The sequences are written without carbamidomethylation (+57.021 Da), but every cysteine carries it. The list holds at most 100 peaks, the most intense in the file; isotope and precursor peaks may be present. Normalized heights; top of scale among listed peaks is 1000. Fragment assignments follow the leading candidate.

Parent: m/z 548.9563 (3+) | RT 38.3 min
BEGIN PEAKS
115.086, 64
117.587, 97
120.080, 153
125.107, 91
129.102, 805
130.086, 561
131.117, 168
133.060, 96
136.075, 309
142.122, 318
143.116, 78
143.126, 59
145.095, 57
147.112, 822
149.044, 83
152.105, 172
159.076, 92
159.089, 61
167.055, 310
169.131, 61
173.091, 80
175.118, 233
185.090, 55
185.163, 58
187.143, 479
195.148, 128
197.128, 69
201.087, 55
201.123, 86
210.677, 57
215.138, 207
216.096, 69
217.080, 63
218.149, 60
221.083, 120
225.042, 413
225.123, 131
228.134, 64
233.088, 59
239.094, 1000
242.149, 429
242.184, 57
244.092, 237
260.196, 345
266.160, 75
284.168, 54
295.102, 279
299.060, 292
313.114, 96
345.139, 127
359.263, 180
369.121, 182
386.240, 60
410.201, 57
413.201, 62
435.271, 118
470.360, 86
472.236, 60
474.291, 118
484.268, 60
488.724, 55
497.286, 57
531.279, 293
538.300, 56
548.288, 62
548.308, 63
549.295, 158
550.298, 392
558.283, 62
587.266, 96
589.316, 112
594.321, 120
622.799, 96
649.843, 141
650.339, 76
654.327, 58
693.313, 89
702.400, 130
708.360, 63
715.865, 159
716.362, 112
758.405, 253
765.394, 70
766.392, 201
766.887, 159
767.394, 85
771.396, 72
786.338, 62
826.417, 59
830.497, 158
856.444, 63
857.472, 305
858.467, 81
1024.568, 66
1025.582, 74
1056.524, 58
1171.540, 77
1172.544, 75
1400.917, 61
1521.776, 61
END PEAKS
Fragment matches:
147.112  y1
260.196  y2
359.263  y3
474.291  y4
589.316  y5
702.400  y6
830.497  y7
1024.568  y9
594.321  y10^2+
715.865  y12^2+
766.392  y13^2+
215.138  b2
472.236  b8^2+
129.102  y1-H2O
130.086  y1-NH3
242.184  y2-H2O
649.843  y11-NH3^2+
197.128  b2-H2O
187.143  a2
345.139  int TDQ
136.075  immonium Y
650.339  y11-NH3^2+ iso1
716.362  y12^2+ iso1
766.887  y13^2+ iso1
767.394  y13^2+ iso2
Putative peptide: LTDQYGHKIDDVIK, probability 0.99
Modified residues: none; Formula: C73H117N19O24; Calculated monoisotopic mass: 1643.8519 Da; Intensity explained: 37%; Bonds covered: 11 of 13; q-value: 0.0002; From protein: Ribosome-recycling factor (frr, A0A0K2GB51); Location: 165-178; Protein's organism: Nitrospira moscoviensis

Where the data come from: This sample is of Nitrospira moscoviensis origin. Proteins were cut into peptides with trypsin. The mass spectrometer was Q Exactive.